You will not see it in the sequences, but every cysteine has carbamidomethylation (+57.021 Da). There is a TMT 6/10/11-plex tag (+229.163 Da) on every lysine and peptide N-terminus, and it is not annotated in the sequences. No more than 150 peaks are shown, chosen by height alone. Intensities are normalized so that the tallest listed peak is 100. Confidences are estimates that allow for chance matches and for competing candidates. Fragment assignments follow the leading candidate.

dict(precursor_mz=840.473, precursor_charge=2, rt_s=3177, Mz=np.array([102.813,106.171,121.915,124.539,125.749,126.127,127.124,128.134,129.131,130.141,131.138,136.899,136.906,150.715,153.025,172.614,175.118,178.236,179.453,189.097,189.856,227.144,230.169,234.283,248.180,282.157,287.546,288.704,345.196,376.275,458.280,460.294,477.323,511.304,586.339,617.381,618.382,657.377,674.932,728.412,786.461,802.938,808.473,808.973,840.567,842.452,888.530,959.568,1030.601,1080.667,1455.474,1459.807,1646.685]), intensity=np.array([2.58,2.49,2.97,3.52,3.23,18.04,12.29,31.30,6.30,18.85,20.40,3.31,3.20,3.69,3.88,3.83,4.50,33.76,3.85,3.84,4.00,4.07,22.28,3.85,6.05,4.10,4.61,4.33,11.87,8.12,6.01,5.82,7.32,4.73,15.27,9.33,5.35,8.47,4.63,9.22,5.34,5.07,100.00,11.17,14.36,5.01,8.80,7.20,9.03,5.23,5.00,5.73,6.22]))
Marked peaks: 126.127 (reporter), 127.124 (reporter), 128.134 (reporter), 129.131 (reporter), 130.141 (reporter), 131.138 (reporter), 230.169 (intact tag), 345.196 (b1), 376.275 (y1), 458.280 (b2), 460.294 (y2-17), 477.323 (y2), 586.339 (b3), 657.377 (b4), 728.412 (b5), 808.473 (parent-64^2), 808.973 (parent-64^2 iso1), 842.452 (b7), 888.530 (y7-64), 959.568 (y8-64), 1030.601 (y9-64)
Match: DIQAAGGIM(+15.99)TTK
Certainty: almost certain
Competing matches: none found
Mods: oxidation on M9
Formula: C66[13C]8H128N16[15N]2O23S
Monoisotopic mass: 1678.9330 Da
Backbone bonds with an ion: 8 of 11
Species: Felis catus
Precursor neutral mass: 1678.931 Da
Order not fixed by the main ion series: I8-T10

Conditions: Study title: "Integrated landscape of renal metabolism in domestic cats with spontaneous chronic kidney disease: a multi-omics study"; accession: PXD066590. The origin of the sample is Felis catus. Recorded for this sample: material: kidney cortex. enzyme=trypsin. Note that the instrument was Orbitrap Fusion Lumos.